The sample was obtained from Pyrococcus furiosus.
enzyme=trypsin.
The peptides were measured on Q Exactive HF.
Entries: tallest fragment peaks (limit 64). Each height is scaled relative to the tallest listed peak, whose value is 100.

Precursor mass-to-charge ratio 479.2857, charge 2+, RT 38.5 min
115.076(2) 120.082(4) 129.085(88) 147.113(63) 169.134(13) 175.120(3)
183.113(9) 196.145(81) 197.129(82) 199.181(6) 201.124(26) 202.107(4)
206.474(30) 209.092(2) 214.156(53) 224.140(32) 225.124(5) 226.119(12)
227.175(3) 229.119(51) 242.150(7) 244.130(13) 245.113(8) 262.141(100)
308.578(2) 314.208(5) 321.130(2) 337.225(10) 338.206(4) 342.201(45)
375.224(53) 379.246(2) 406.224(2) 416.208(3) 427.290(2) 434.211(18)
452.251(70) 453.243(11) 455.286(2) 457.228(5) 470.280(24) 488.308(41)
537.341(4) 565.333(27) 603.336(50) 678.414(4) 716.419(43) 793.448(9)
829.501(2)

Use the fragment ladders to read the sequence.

Precursor: m/z 479.2857; charge: 2+; neutral mass: 956.557 Da.

Reading from the C-terminal end, the y series starts at water plus a proton (19.018):
y1 147.113: +128.095 = K
y2 262.141: +115.028 = D
y3 375.224: +113.083 = L/I
y4 488.308: +113.084 = L/I
y5 603.336: +115.028 = D
y6 716.419: +113.083 = L/I
y7 829.501: +113.082 = L/I
Remainder from the last y ion to MH+: 128.06 = Q

The peptide assignment is QILDILDK, for which the calculated mass is 956.554 Da. The steps do not tell L from I, so the letters chosen there are not shown by the ladders.

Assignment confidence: 0.99
Identified fragments: 147.113 -> y_1, 262.141 -> y_2, 375.224 -> y_3, 488.308 -> y_4, 603.336 -> y_5, 716.419 -> y_6, 829.501 -> y_7, 242.150 -> b_2, 244.130 -> y_2-H2O, 245.113 -> y_2-NH3, 224.140 -> b_2-H2O, 225.124 -> b_2-NH3, 337.225 -> b_3-H2O, 338.206 -> b_3-NH3, 452.251 -> b_4-H2O, 565.333 -> b_5-H2O, 678.414 -> b_6-H2O, 793.448 -> b_7-H2O, 214.156 -> a_2, 470.280 -> precursor-H2O²⁺, 199.181 -> IL-CO internal, 201.124 -> LD-CO internal, 227.175 -> IL internal, 229.119 -> LD internal, 342.201 -> ILD internal, 455.286 -> ILDI internal, 457.228 -> DILD internal